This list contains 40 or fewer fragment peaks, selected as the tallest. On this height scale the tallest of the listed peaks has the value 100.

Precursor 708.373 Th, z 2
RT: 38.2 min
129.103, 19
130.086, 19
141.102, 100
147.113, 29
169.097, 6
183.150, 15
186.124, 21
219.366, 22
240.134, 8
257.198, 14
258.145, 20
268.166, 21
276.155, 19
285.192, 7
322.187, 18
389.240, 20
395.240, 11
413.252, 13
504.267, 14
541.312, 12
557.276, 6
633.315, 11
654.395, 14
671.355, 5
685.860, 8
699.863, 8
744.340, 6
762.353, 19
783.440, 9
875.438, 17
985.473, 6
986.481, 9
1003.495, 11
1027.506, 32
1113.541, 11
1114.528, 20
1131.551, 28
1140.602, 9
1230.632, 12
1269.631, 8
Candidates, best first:
1. (+57.02)-KVQQIEEDLEK 65%
2. K(+57.02)VQQIEEDLEK 25%
Protein: Tropomyosin-2 (Tm2, P09491) | Position in protein: 91-101
What each peak is (first sequence): 1027.506 = b(8), 147.113 = y(1), 1131.551 = y(9), 268.166 = b(2)-NH3, 186.124 = b(1), 258.145 = y(2)-H2O, 1114.528 = y(9)-NH3, 389.240 = y(3), 129.103 = y(1)-H2O, 130.086 = y(1)-NH3, 762.353 = y(6), 276.155 = y(2), 875.438 = y(7), 654.395 = b(5), 504.267 = y(4), 257.198 = a(2), 413.252 = b(3), 1230.632 = y(10), 541.312 = b(4), 633.315 = y(5), 395.240 = b(3)-H2O, 1003.495 = y(8), 1113.541 = y(9)-H2O, 783.440 = b(6), 1140.602 = b(9), 699.863 = precursor-NH3(2+), 1269.631 = b(10), 285.192 = b(2), 557.276 = y(9)-H2O(2+), 744.340 = y(6)-H2O

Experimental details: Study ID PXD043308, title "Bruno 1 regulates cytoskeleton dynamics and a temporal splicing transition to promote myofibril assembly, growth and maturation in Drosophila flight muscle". The origin of the sample is Drosophila melanogaster. The sample: material: flight muscle. The enzyme used for digestion was trypsin. Mass spectrometer: Q Exactive HF. Fragmentation method: HCD.